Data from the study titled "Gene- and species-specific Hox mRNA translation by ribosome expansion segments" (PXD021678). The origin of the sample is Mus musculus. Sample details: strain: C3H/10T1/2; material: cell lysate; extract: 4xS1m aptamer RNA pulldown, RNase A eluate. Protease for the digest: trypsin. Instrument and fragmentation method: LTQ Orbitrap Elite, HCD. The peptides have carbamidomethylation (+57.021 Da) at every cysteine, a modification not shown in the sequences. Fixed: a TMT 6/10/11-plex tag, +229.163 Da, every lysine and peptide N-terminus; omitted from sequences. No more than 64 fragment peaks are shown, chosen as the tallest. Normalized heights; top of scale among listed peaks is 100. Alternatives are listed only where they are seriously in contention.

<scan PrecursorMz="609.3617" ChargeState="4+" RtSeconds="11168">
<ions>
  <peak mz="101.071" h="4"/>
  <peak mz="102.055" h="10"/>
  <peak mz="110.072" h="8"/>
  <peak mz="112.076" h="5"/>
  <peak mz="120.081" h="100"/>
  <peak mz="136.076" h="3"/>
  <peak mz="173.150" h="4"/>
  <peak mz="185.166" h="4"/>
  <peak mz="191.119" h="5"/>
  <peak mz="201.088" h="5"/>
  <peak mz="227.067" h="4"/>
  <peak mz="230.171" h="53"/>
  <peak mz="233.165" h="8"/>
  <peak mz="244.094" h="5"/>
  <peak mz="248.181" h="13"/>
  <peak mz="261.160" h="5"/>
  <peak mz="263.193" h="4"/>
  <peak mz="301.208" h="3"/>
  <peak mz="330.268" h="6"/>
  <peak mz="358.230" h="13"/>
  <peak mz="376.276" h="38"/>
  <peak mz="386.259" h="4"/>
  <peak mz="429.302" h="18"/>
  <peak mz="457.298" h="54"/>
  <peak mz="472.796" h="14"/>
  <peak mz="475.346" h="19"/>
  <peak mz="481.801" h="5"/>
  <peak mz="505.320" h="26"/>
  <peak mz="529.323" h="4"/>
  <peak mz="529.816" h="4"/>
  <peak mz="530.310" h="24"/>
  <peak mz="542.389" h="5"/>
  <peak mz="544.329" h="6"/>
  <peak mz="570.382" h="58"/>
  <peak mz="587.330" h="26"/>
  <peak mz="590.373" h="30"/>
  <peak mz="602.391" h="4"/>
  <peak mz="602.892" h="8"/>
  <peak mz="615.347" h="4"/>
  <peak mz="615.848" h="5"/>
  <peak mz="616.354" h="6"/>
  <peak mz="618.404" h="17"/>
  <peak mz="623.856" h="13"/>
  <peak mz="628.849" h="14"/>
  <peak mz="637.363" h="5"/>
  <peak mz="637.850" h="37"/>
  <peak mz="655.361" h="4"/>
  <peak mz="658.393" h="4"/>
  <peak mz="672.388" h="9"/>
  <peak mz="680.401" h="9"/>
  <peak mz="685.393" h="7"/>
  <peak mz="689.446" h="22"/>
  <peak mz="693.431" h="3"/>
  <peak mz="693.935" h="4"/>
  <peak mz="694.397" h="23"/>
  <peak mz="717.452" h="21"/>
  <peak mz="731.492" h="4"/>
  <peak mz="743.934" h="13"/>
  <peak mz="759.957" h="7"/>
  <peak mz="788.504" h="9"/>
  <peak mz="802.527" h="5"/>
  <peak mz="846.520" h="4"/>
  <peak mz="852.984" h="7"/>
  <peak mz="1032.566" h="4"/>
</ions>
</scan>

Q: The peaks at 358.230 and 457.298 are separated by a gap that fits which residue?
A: The spacing comes out at 99.068. That corresponds to valine (V), residue mass 99.068.

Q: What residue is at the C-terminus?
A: Lysine, i.e. K.

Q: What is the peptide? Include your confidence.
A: AGVLFAEDQAKDLLEK
Est. probability: 99%
Other contenders: none in contention

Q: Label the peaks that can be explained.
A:
376.28: y1
505.32: y2
618.40: y3
731.49: y4
846.52: y5
602.39: y6 2+
301.21: b1
358.23: b2
457.30: b3
570.38: b4
717.45: b5
1032.57: b8
693.43: y8-NH3 2+
429.30: a3
542.39: a4
201.09: int AE
233.17: int LF-CO
244.09: int DQ
261.16: int LF
544.33: int AKD
672.39: int DQAK
101.07: immonium Q
102.06: immonium E
120.08: immonium F
230.17: cleaved tag
693.94: y8-NH3 2+ isotope

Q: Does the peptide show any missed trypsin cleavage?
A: Count: 1. Location: after K11.

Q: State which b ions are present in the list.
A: b1, b2, b3, b4, b5 and b8.

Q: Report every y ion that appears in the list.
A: y1, y2, y3, y4, y5 and y6.